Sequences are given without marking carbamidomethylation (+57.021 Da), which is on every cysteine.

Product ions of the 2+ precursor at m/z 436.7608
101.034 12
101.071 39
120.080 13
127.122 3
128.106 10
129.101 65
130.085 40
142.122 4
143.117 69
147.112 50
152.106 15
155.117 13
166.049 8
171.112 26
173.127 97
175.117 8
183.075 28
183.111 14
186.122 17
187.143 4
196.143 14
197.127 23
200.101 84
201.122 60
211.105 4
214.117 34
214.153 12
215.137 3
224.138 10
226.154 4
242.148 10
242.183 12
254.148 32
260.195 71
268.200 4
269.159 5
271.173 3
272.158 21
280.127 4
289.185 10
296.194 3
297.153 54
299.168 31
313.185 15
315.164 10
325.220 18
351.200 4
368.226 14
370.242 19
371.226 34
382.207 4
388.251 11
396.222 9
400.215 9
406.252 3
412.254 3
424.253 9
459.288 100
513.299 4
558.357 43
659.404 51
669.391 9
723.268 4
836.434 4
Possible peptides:
  [+43.0058]-GLTVAQLK	0.90
Molecular formula: C38H69N11O12; Theoretical neutral mass: 871.5127 Da; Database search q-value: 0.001; Organism: Streptomyces coelicolor; Neutral mass: 871.507 Da
Marked peaks: 101.034: b1, 101.071: immonium Q, 129.101: y1-H2O, 130.085: y1-NH3, 147.112: y1, 186.122: a2, 214.117: b2, 242.183: y2-H2O, 254.148: int(TVA-H2O), 260.195: y2, 272.158: int(TVA), 297.153: b3-H2O, 299.168: int(VAQ), 313.185: int(AQL), 315.164: b3, 370.242: y3-H2O, 371.226: y3-NH3, 388.251: y3, 396.222: b4-H2O, 400.215: int(TVAQ), 412.254: int(VAQL), 459.288: y4, 558.357: y5, 659.404: y6

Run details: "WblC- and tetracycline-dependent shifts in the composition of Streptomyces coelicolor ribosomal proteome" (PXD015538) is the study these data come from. Species sampled: Streptomyces coelicolor A3(2). The sample: strain: A3(2); material: 70S ribosome fraction; genotype: wblC deletion mutant; treatment: tetracycline; dose: 0.25 µg/ml; time: 2 h. Proteolysis: trypsin. How were the spectra acquired? On Q Exactive, using HCD.